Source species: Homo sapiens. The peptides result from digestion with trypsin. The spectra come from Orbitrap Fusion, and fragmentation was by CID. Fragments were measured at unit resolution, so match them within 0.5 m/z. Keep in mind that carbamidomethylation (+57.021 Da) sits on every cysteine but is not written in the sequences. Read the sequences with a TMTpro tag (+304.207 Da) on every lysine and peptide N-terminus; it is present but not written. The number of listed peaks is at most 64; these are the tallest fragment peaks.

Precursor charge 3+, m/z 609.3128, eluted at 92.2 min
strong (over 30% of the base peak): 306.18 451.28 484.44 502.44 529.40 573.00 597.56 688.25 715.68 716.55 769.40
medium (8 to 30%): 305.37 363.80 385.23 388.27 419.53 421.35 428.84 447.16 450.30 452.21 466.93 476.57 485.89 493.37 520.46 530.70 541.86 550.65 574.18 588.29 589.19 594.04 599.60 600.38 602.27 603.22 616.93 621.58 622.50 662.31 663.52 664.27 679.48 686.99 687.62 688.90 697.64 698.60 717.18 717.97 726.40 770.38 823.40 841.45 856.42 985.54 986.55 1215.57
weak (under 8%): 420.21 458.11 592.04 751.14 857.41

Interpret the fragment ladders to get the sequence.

For precursor m/z 609.3128 and charge 3+: neutral mass 1824.917 Da.

y series, C-terminal end first, starting from the mass of water plus a proton (19.018):
y1 451.28: +432.26 = K(+304.21)
y3 726.40: +275.12 = a gap (could be C(+57.02) + D, or F + Q, or M(+15.99) + Q, in either order)
y4 841.45: +115.05 = D
Gap between the last y ion and the whole peptide (MH+): 984.47 = an unassigned stretch

The b series goes from the N-terminus, and its starting value is a proton (1.007):
b? 769.40: +768.39 = an unassigned stretch
b? 856.42: +87.02 = S
b? 985.54: +129.12 = E
b? 1215.57: +230.03 = a gap (could be D + D, or E + T, or M + V, in either order)
Taking water and the last b ion from MH+ leaves 592.34 = a gap (could be C(+57.02) + K(+304.21), in either order)

Given the precursor mass, the b ion at 1215.57 and the y ion at 726.40 break bonds that are 115.04 apart: D
Given the precursor mass, the b ion at 1215.57 and the y ion at 451.28 break bonds that are 160.08 apart: C(+57.02)

Combined: {768.39}SEDDCK. These steps give only the mass of each gap.

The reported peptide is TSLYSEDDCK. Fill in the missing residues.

768.39 Da is (+304.21)-TSLY, whose residues add up to 768.434.
Its calculated mass is 1824.906 Da, and the precursor gives 1824.917.

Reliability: very strong, 99%
Annotated peaks: 451.28 (y1), 306.18 (y2^2), 726.40 (y3), 363.80 (y3^2), 841.45 (y4), 421.35 (y4^2), 485.89 (y5^2), 529.40 (y6^2), 769.40 (b4), 856.42 (b5), 428.84 (b5^2), 985.54 (b6), 550.65 (b7^2), 1215.57 (b8), 688.25 (b9^2), 823.40 (y4-18), 588.29 (b3-18), 484.44 (b6-18^2), 541.86 (b7-18^2), 679.48 (b9-18^2), 493.37 (b6^2 or b2), 452.21 (y1 M+1), 770.38 (b4 M+1), 857.41 (b5 M+1), 986.55 (b6 M+1)